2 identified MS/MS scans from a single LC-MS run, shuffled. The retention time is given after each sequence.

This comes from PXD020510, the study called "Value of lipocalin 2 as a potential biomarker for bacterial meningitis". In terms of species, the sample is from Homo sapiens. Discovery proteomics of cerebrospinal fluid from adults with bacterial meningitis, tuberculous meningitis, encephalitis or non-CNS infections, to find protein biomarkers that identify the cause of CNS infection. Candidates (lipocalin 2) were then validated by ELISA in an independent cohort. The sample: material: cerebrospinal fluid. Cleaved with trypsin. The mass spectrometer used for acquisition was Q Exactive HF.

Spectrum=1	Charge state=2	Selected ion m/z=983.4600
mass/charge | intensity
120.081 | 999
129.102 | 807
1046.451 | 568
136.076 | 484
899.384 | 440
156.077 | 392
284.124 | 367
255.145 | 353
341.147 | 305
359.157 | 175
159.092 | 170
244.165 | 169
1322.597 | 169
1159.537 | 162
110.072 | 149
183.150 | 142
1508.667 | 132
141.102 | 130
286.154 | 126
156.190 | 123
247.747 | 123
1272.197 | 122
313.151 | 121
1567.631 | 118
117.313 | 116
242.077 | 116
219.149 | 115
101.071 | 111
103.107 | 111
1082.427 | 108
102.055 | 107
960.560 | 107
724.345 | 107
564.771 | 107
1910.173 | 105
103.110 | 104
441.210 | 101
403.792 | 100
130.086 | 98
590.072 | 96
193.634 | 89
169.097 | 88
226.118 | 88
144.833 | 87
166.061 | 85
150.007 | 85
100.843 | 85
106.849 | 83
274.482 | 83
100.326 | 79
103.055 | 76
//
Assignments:
- 156.077: y1+ +H
- 255.145: y2+ +V
- 441.210: y4+ +AD
- 899.384: y9+
- 1046.451: y10+ +F
- 1159.537: y11+ +L
- 1322.597: y12+ +Y
- 1508.667: y13+ +W
- 359.157: b4+
- 242.077: b3-H2O+
- 341.147: b4-H2O+
- 286.154: internal VW
- 102.055: Imm-E
- 110.072: Imm-H
- 120.081: Imm-F
- 136.076: Imm-Y
- 159.092: Imm-W
Candidate: GDSVVWYLFSAGNEADVH
ID confidence: firm
Retention time: 68.6 min

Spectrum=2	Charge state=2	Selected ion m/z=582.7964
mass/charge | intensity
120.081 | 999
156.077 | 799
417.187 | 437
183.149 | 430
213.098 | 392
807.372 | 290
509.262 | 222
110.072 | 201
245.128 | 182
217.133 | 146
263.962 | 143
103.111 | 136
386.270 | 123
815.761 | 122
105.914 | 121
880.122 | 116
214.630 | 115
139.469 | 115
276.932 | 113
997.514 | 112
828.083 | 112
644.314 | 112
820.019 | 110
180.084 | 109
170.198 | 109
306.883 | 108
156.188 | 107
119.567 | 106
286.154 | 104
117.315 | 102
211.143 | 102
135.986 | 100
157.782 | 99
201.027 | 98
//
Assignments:
- 156.077: y1+ +H
- 213.098: y2+ +G
- 417.187: y4+ +GF
- 644.314: y6+ +NL
- 807.372: y7+ +Y
- 509.262: y9++ +PL
- 245.128: b2+ +FP
- 217.133: a2+
- 183.149: internal PL-CO
- 211.143: internal PL
- 110.072: Imm-H
- 120.081: Imm-F
Candidate: FPLYNLGFGH
ID confidence: firm
Retention time: 59.2 min